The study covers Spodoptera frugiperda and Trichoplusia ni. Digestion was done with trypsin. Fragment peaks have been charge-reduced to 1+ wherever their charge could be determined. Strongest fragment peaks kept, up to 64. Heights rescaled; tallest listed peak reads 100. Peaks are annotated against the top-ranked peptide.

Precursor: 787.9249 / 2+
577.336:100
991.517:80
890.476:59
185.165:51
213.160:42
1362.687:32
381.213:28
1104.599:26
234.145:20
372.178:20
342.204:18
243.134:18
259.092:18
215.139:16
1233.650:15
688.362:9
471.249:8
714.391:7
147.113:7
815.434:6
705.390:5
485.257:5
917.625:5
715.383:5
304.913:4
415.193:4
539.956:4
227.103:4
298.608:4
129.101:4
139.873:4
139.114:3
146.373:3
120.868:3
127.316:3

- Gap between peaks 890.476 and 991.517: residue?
  Between the peaks lies a gap of 101.041, matching threonine (T), for which the residue mass is 101.048.

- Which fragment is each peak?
  129.10  y1-H2O
147.11  y1
185.17  a2
213.16  b2
215.14  internal LT
234.15  y2
243.13  internal LE
259.09  internal EQ[+0.9840]
342.20  b3
372.18  internal LEQ[+0.9840]
381.21  y3
415.19  internal TGQQ
471.25  b4
485.26  internal LEQ[+0.9840]L
577.34  y5
688.36  y6-NH3
705.39  y6
815.43  y7-H2O
890.48  y8
991.52  y9
1104.60  y10
1233.65  y11
1362.69  y12

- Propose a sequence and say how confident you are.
  #1 VLEQ[+0.9840]LTGQQPVFSK - very strong, 99%

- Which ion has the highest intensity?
  At m/z 577.336: y5, corresponding to the last 5 residues (PVFSK), charge 1+.

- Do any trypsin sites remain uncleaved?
  Zero missed sites.

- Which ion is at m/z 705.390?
  The ion y6 accounts for m/z 705.390: the last 6 residues (QPVFSK), charge 1+.

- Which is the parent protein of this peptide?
  Large ribosomal subunit protein uL5 (RpL11, Q962U2, Spodoptera frugiperda), residues 54 to 67; number of other genes with the same peptide: 1.